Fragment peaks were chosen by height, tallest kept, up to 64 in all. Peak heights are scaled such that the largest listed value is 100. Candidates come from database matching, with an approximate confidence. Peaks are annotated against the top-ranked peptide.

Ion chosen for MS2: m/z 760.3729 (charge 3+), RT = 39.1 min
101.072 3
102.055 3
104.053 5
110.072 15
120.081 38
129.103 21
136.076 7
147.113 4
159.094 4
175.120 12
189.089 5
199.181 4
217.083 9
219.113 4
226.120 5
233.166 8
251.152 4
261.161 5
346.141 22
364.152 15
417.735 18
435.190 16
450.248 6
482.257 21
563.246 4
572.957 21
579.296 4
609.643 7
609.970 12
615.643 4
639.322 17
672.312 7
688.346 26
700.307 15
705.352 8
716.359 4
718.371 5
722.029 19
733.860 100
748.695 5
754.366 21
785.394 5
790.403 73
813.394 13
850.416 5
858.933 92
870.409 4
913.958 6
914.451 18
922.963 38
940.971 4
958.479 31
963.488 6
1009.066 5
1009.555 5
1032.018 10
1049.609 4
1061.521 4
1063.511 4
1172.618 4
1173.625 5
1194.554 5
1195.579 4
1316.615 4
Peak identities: {"175.120": "y1", "450.248": "y4", "579.296": "y5", "417.735": "y7^2", "482.257": "y8^2", "705.352": "y12^2", "733.860": "y13^2", "790.403": "y14^2", "858.933": "y15^2", "922.963": "y16^2", "958.479": "y17^2", "639.322": "y17^3", "1032.018": "y18^2", "688.346": "y18^3", "722.029": "y19^3", "217.083": "b2", "364.152": "b3", "435.190": "b4", "563.246": "b5", "700.307": "b6", "813.394": "b7", "870.409": "b8", "718.371": "y6-NH3", "850.416": "y15-NH3^2", "913.958": "y16-H2O^2", "914.451": "y16-NH3^2", "346.141": "b3-H2O", "189.089": "a2", "672.312": "a6", "785.394": "a7", "754.366": "prec-H2O^3", "219.113": "int. FA", "251.152": "int. HL", "101.072": "imm. Q", "102.055": "imm. E", "104.053": "imm. M", "110.072": "imm. H", "120.081": "imm. F"}
Leading candidate: DTFAQHLGMSLDEVREGFAR
Certainty: 99%
Modifications: none | Calculated monoisotopic mass: 2278.0801 Da | Error: +7.4 ppm | Backbone bonds with an ion: 13 of 19 | Source protein: Phenylacetic acid degradation protein PaaI (DVU_0601, Q72EH7) | Neutral mass: 2278.097 Da | Residues whose order the peaks leave open: M9-D12, V14-R15, G17-A19

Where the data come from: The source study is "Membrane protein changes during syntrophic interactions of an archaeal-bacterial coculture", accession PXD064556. Organisms in this study: Nitratidesulfovibrio vulgaris str. Hildenborough and Methanococcus maripaludis S2. enzyme=trypsin. The instrument in this experiment was Orbitrap Exploris 480; ions were fragmented by HCD.